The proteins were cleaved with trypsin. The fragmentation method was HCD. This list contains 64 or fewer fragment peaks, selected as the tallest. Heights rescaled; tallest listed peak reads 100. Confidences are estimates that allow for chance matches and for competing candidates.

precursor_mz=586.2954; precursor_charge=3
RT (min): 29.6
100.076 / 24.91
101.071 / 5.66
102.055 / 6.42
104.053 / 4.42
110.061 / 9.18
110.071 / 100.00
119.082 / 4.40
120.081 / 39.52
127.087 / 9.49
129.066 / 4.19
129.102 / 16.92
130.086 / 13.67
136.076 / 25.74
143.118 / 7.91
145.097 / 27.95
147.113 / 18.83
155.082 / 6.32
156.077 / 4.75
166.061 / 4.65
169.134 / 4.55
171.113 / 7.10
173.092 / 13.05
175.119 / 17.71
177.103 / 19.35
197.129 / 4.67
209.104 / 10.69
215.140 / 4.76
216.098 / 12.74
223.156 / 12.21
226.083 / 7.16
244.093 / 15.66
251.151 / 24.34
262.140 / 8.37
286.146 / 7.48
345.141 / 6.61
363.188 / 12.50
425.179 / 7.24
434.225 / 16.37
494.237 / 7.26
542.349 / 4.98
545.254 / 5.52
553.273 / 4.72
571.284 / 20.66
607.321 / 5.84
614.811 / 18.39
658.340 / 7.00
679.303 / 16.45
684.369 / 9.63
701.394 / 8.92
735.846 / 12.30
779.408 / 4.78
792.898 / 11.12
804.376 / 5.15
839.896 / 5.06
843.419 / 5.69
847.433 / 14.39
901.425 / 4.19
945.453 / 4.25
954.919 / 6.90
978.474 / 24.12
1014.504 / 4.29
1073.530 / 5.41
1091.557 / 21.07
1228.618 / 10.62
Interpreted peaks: 147.113 -> y1+ +K; 262.140 -> y2+ +D; 363.188 -> y3+ +T; 434.225 -> y4+ +A; 571.284 -> y5+ +H; 286.146 -> y5++; 684.369 -> y6+ +L; 847.433 -> y7+ +Y; 978.474 -> y8+ +M; 1091.557 -> y9+ +L; 1228.618 -> y10+ +H; 614.811 -> y10++; 792.898 -> y13++ +NEL; 843.419 -> y14++ +T; 173.092 -> b2+ +AT; 779.408 -> b7+; 129.102 -> y1-H2O+; 130.086 -> y1-NH3+; 209.104 -> y4-NH3++; 553.273 -> y5-H2O+; 155.082 -> b2-H2O+; 145.097 -> a2+; 216.098 -> TN internal; 223.156 -> LH-CO internal; 226.083 -> NE-H2O internal; 244.093 -> NE internal; 251.151 -> LH internal; 345.141 -> TNE internal; 425.179 -> HATD internal; 494.237 -> NELH internal; 545.254 -> HLMY internal; 102.055 -> immonium E; 104.053 -> immonium M; 110.071 -> immonium H; 136.076 -> immonium Y
Suggested sequence: ATNELHLMYLHATDK [very strong]
Modifications: none
Molecular formula: C77H121N21O24S
Calculated monoisotopic mass: 1755.8614 Da
Intensity explained: 67%
Backbone bonds with an ion: 12 of 14
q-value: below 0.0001
Neutral mass: 1755.864 Da
Stretches of unproven order: N3-L5